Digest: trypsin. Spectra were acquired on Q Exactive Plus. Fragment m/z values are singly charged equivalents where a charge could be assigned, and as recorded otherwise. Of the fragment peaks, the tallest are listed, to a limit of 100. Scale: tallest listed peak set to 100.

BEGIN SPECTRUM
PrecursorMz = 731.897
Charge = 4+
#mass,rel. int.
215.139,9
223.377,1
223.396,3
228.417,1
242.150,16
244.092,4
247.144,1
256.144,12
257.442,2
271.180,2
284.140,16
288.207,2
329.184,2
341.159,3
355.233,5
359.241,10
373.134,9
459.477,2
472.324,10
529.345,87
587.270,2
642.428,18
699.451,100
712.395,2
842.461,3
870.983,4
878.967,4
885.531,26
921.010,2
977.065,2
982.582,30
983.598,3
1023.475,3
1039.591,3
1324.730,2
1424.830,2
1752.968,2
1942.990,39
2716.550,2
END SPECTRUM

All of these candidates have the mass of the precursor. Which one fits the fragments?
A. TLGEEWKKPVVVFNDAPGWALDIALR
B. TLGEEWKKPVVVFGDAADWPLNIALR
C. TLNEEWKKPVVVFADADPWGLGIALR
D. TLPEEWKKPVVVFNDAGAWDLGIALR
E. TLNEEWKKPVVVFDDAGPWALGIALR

C
Matched b and y ions by option: 5 for A, 8 for B, 15 for C, 6 for D and 10 for E.

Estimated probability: 99%
Labelled peaks: 699.451 = y7; 529.345 = y5; 1942.990 = b17; 982.582 = y9; 885.531 = y8; 642.428 = y6; 242.150 = int GIA; 284.140 = int PW; 256.144 = int PW-CO; 359.241 = y3; 472.324 = y4; 373.134 = int NEE; 215.139 = b2; 355.233 = int LGIA; 244.092 = int NE; 878.967 = b15^2; 341.159 = int PWG; 587.270 = b5; 1324.730 = b11; 329.184 = b3; 712.395 = b12^2; 271.180 = y2-NH3; 288.207 = y2; 247.144 = int VF